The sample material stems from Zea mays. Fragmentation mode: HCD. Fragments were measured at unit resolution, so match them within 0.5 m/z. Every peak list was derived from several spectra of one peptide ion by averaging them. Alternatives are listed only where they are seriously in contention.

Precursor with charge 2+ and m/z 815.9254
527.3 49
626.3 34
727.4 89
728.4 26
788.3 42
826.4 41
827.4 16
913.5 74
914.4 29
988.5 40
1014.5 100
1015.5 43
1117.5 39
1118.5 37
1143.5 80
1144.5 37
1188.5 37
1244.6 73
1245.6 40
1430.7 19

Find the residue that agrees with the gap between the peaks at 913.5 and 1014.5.
Delta = 101.0; match: threonine (T) (residue mass 101.0).

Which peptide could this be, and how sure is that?
VTWTETSVTVTGPPR, near certain, 99%

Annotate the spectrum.
mz,ion
527.3,y5
626.3,y6
727.4,y7
728.4,y7 13C
826.4,y8
827.4,y8 13C
913.5,y9
914.4,y9 13C
1014.5,y10
1015.5,y10 13C
1143.5,y11
1144.5,y11 13C
1244.6,y12
1245.6,y12 13C
1430.7,y13

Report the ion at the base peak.
m/z 1014.5 is labelled y10, which refers to the last 10 residues (TSVTVTGPPR), charge 1+.

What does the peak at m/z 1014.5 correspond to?
For m/z 1014.5, the assignment is y10: the last 10 residues (TSVTVTGPPR), charge 1+.

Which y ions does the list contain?
y5, y6, y7, y8, y9, y10, y11, y12 and y13.